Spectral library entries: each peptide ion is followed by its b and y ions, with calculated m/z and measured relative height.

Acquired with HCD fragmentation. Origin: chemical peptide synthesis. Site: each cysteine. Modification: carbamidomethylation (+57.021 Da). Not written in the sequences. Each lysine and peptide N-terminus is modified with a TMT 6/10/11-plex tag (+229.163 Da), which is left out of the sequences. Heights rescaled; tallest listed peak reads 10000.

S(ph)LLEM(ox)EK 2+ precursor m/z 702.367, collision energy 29
376.276 : 8198 "y1"
391.202 : 300 "y4^2"
397.169 : 10000 "b1"
447.744 : 200 "y5^2"
505.318 : 3201 "y2"
510.253 : 1100 "b2"
623.337 : 5801 "b3"
652.354 : 4600 "y3"
752.379 : 3899 "b4"
781.396 : 3401 "y4"
894.480 : 2500 "y5"
899.415 : 400 "b5"
1007.564 : 3000 "y6"
1028.457 : 900 "b6"

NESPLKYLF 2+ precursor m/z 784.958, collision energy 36
344.213 : 2700 "b1"
473.256 : 5200 "b2"
560.288 : 5098 "b3"
564.345 : 9102 "b6^2"
645.877 : 10000 "b7^2"
657.341 : 400 "b4"
702.419 : 6499 "b8^2"
770.425 : 2400 "b5"
799.492 : 2100 "y4"
912.576 : 400 "y5"
1009.628 : 3999 "y6"
1096.660 : 2300 "y7"
1127.682 : 200 "b6"
1225.703 : 1100 "y8"

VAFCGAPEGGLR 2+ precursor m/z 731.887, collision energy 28
175.119 : 3799 "y1"
288.203 : 200 "y2"
329.239 : 10000 "b1"
345.224 : 300 "y3"
400.276 : 5601 "b2"
402.246 : 8799 "y4"
547.344 : 2800 "b3"
628.341 : 2500 "y6"
699.378 : 800 "y7"
707.375 : 2000 "b4"
756.400 : 2400 "y8"
764.396 : 1700 "b5"
835.433 : 6802 "b6"
916.431 : 2800 "y9"
1061.529 : 3301 "b8"
1063.499 : 2900 "y10"
1134.536 : 6899 "y11"
1175.572 : 1000 "b10"
1288.656 : 1000 "b11"

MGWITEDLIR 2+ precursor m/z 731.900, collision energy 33
175.119 : 5898 "y1"
288.203 : 500 "y2"
361.211 : 3401 "b1"
401.287 : 10000 "y3"
418.232 : 1400 "b2"
516.314 : 1899 "y4"
604.311 : 2100 "b3"
645.357 : 300 "y5"
717.396 : 2600 "b4"
746.404 : 1000 "y6"
818.443 : 700 "b5"
859.488 : 800 "y7"
947.486 : 900 "b6"
1045.568 : 500 "y8"
1062.513 : 4600 "b7"
1102.589 : 2000 "y9"
1175.597 : 1500 "b8"
1288.681 : 900 "b9"